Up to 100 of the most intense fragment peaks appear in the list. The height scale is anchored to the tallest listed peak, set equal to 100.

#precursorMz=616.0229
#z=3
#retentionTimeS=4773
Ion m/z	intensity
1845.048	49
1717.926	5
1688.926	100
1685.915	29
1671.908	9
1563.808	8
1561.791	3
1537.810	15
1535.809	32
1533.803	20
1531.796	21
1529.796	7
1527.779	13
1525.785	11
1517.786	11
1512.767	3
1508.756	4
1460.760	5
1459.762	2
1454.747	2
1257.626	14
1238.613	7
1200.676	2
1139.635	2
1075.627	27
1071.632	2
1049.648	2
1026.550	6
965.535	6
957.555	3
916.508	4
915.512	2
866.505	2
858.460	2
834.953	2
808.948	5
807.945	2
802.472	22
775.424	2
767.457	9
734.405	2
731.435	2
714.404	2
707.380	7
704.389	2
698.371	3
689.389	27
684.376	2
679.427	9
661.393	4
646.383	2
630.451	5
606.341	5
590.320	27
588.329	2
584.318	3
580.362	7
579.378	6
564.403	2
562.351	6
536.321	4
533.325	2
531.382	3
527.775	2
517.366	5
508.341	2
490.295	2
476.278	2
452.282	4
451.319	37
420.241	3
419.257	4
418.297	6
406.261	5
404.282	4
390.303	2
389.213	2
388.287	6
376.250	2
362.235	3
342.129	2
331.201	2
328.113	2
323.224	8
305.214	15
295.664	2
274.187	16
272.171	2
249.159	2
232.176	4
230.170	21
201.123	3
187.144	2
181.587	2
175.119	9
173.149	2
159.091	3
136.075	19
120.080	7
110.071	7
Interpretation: no peptide assigned

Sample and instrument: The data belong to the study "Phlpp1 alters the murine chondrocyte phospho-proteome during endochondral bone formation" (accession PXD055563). In terms of species, the sample is from Mus musculus. Recorded for this sample: material: chondrocytes; extract: total protein (unenriched); fraction: 02. The sample was digested using trypsin. MS/MS acquired on Orbitrap Fusion Lumos.